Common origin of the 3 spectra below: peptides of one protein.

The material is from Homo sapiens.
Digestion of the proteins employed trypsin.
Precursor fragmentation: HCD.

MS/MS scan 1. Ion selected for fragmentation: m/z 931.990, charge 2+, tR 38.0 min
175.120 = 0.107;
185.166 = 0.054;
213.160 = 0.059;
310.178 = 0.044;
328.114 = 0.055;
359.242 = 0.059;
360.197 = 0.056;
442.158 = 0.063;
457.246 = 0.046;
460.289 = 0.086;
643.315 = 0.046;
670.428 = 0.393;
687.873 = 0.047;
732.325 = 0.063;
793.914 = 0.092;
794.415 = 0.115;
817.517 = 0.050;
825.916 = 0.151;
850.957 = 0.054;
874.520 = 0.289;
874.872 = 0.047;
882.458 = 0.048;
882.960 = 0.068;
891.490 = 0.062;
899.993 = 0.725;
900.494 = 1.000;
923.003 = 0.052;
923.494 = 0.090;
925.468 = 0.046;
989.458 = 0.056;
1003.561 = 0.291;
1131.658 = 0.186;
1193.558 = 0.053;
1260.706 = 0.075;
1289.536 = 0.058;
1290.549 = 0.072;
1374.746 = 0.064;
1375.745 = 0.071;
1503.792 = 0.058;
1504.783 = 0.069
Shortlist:
- VLM(+15.99)ENEKEGFPITALR	0.99
Peak labels:
175.120 = 0.107 "y_1";
185.166 = 0.054 "a_2";
213.160 = 0.059 "b_2";
310.178 = 0.044 "unassigned";
328.114 = 0.055 "unassigned";
359.242 = 0.059 "y_3";
360.197 = 0.056 "b_3";
442.158 = 0.063 "unassigned";
457.246 = 0.046 "unassigned";
460.289 = 0.086 "y_4";
643.315 = 0.046 "unassigned";
670.428 = 0.393 "y_6";
687.873 = 0.047 "y_12^2";
732.325 = 0.063 "b_6";
793.914 = 0.092 "y_14-CH4SO^2";
794.415 = 0.115 "y_14-CH4SO^2+i";
817.517 = 0.050 "unassigned";
825.916 = 0.151 "y_14^2";
850.957 = 0.054 "unassigned";
874.520 = 0.289 "y_8";
874.872 = 0.047 "unassigned";
882.458 = 0.048 "y_15^2";
882.960 = 0.068 "y_15^2+i";
891.490 = 0.062 "unassigned";
899.993 = 0.725 "parent-CH4SO^2";
900.494 = 1.000 "parent-CH4SO^2+i";
923.003 = 0.052 "unassigned";
923.494 = 0.090 "unassigned";
925.468 = 0.046 "b_8-CH4SO";
989.458 = 0.056 "b_8";
1003.561 = 0.291 "y_9";
1131.658 = 0.186 "y_10";
1193.558 = 0.053 "b_10";
1260.706 = 0.075 "y_11";
1289.536 = 0.058 "unassigned";
1290.549 = 0.072 "unassigned";
1374.746 = 0.064 "y_12";
1375.745 = 0.071 "y_12+i";
1503.792 = 0.058 "y_13";
1504.783 = 0.069 "y_13+i"

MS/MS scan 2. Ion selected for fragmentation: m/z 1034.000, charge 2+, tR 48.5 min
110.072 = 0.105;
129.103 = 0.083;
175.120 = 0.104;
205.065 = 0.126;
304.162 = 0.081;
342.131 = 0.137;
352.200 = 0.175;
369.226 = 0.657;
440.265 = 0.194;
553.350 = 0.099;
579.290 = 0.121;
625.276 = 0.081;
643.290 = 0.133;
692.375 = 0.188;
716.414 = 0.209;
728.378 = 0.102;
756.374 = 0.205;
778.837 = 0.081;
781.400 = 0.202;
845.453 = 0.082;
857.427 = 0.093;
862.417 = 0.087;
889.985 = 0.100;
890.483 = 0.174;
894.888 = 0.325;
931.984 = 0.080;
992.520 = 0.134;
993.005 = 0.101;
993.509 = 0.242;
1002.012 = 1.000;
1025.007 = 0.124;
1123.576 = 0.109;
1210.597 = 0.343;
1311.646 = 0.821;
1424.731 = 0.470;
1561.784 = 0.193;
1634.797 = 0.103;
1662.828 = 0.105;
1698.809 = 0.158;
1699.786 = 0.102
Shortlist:
- GM(+15.99)LSTHLTSMFEYLAPPR	0.90
Peak labels:
110.072 = 0.105 "imm H";
129.103 = 0.083 "unassigned";
175.120 = 0.104 "y_1";
205.065 = 0.126 "b_2";
304.162 = 0.081 "unassigned";
342.131 = 0.137 "unassigned";
352.200 = 0.175 "y_3-NH3";
369.226 = 0.657 "y_3";
440.265 = 0.194 "y_4";
553.350 = 0.099 "y_5";
579.290 = 0.121 "b_6-CH4SO";
625.276 = 0.081 "b_6-H2O";
643.290 = 0.133 "b_6";
692.375 = 0.188 "b_7-CH4SO";
716.414 = 0.209 "y_6";
728.378 = 0.102 "a_7";
756.374 = 0.205 "b_7";
778.837 = 0.081 "unassigned";
781.400 = 0.202 "y_13^2";
845.453 = 0.082 "y_7";
857.427 = 0.093 "b_8";
862.417 = 0.087 "unassigned";
889.985 = 0.100 "unassigned";
890.483 = 0.174 "unassigned";
894.888 = 0.325 "unassigned";
931.984 = 0.080 "y_16^2";
992.520 = 0.134 "y_8";
993.005 = 0.101 "unassigned";
993.509 = 0.242 "unassigned";
1002.012 = 1.000 "parent-CH4SO^2";
1025.007 = 0.124 "parent-H2O^2";
1123.576 = 0.109 "y_9";
1210.597 = 0.343 "y_10";
1311.646 = 0.821 "y_11";
1424.731 = 0.470 "y_12";
1561.784 = 0.193 "y_13";
1634.797 = 0.103 "b_15-CH4SO";
1662.828 = 0.105 "y_14";
1698.809 = 0.158 "b_15";
1699.786 = 0.102 "unassigned"

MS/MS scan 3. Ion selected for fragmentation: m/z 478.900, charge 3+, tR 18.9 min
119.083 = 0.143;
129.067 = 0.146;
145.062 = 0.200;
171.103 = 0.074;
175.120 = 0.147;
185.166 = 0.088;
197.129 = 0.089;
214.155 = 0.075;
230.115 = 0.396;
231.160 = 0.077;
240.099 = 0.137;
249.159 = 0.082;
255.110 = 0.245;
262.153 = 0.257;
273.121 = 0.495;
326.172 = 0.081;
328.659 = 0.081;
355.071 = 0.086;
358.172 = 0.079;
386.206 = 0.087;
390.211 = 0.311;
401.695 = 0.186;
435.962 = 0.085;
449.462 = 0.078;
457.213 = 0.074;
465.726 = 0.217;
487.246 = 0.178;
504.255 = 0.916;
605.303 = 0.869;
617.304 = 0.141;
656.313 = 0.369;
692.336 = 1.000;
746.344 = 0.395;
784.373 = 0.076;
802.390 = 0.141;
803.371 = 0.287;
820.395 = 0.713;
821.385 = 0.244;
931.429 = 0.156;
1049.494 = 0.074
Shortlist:
- GSQITQQSTNQSR	0.90
Peak labels:
119.083 = 0.143 "unassigned";
129.067 = 0.146 "unassigned";
145.062 = 0.200 "b_2";
171.103 = 0.074 "unassigned";
175.120 = 0.147 "y_1";
185.166 = 0.088 "unassigned";
197.129 = 0.089 "unassigned";
214.155 = 0.075 "unassigned";
230.115 = 0.396 "internal TQ";
231.160 = 0.077 "unassigned";
240.099 = 0.137 "unassigned";
249.159 = 0.082 "unassigned";
255.110 = 0.245 "b_3-H2O";
262.153 = 0.257 "y_2";
273.121 = 0.495 "b_3";
326.172 = 0.081 "unassigned";
328.659 = 0.081 "unassigned";
355.071 = 0.086 "unassigned";
358.172 = 0.079 "internal TQQ";
386.206 = 0.087 "b_4";
390.211 = 0.311 "y_3";
401.695 = 0.186 "y_7-H2O^2";
435.962 = 0.085 "unassigned";
449.462 = 0.078 "unassigned";
457.213 = 0.074 "unassigned";
465.726 = 0.217 "y_8-H2O^2";
487.246 = 0.178 "unassigned";
504.255 = 0.916 "y_4";
605.303 = 0.869 "y_5";
617.304 = 0.141 "unassigned";
656.313 = 0.369 "unassigned";
692.336 = 1.000 "y_6";
746.344 = 0.395 "unassigned";
784.373 = 0.076 "unassigned";
802.390 = 0.141 "y_7-H2O";
803.371 = 0.287 "y_7-NH3";
820.395 = 0.713 "y_7";
821.385 = 0.244 "unassigned";
931.429 = 0.156 "y_8-NH3";
1049.494 = 0.074 "y_9"

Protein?
Cyclin-dependent kinase 9 (CDK9, P50750).

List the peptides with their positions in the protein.
VLMENEKEGFPITALR (50-65), GMLSTHLTSMFEYLAPPR (326-343), GSQITQQSTNQSR (346-358).

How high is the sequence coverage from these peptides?
covered=47; length=372 residues; coverage=13%